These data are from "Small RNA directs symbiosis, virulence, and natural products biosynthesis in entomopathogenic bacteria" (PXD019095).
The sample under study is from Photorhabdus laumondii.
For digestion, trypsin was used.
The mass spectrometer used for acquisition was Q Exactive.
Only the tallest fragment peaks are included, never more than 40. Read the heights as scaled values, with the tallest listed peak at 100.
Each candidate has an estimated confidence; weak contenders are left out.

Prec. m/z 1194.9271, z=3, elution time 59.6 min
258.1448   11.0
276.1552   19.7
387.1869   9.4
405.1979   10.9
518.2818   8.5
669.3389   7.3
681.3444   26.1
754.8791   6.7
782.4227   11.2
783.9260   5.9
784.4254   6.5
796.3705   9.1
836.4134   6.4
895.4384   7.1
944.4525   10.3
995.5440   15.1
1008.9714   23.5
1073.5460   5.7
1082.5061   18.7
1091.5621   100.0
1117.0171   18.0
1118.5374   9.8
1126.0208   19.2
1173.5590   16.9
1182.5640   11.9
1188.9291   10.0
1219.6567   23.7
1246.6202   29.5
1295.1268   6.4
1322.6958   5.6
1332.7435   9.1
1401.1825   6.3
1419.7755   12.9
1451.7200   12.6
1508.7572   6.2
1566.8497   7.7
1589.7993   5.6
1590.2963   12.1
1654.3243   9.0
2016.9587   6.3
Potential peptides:
#1 VMITSHLGRPTEGEYSEEFSLKPVVDYLEEK, confident, 99%
Monoisotopic mass: 3581.7600 Da
Error: -0.1 ppm
Matched intensity: 97%
Bond coverage: 19 of 30
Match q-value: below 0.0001
From protein: Phosphoglycerate kinase (pgk, Q7N7Z5)
Position in protein: 54-84
Species: Photorhabdus laumondii
Fragment annotation:
ion	m/z
y_2-H2O	258.1448
y_2	276.1552
y_3-H2O	387.1869
y_3	405.1979
y_4	518.2818
b_6	669.3389
y_5	681.3444
b_14(2+)	754.8791
b_7	782.4227
y_13(2+)	783.9260
y_13(2+) 13C	784.4254
y_6	796.3705
b_15(2+)	836.4134
y_7	895.4384
b_17(2+)	944.4525
b_9	995.5440
b_18(2+)	1008.9714
y_9-H2O	1073.5460
b_19(2+)	1082.5061
y_9	1091.5621
b_20-H2O(2+)	1117.0171
b_20(2+)	1126.0208
b_21-H2O(2+)	1173.5590
b_21(2+)	1182.5640
precursor-H2O(3+)	1188.9291
y_10	1219.6567
b_22(2+)	1246.6202
b_23(2+)	1295.1268
b_12	1322.6958
y_11	1332.7435
y_24(2+)	1401.1825
y_12	1419.7755
b_26(2+)	1451.7200
b_14	1508.7572
y_13	1566.8497
b_28(2+)	1589.7993
b_28(2+) 13C	1590.2963
b_29(2+)	1654.3243